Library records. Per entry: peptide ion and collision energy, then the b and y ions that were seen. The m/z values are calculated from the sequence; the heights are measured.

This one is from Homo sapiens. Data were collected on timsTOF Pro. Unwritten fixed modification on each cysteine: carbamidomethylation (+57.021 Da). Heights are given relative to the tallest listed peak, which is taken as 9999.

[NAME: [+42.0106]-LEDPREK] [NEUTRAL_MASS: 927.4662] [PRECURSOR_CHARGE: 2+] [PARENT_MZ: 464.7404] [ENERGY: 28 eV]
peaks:
• 276.155 [5019] <y2>
• 400.171 [2805] <b3>
• 432.257 [9999] <y3>
• 529.309 [2372] <y4>
• 644.336 [3952] <y5>
• 653.325 [4465] <b5>
• 773.379 [2411] <y6>
• 782.368 [909] <b6>
//

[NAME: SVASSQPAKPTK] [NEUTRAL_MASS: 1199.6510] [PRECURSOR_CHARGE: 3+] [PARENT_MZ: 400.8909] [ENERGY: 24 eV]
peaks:
• 321.203 [9999] <y6++>
• 345.213 [4069] <y3>
• 473.308 [5400] <y4>
• 544.345 [3274] <y5>
• 641.398 [4248] <y6>
//

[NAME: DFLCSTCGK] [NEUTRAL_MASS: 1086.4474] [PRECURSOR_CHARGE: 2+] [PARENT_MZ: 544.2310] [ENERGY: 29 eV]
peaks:
• 263.103 [3618] <b2>
• 364.165 [3537] <y3>
• 465.213 [3374] <y4>
• 552.245 [6176] <y5>
• 712.275 [9999] <y6>
• 825.359 [3210] <y7>
//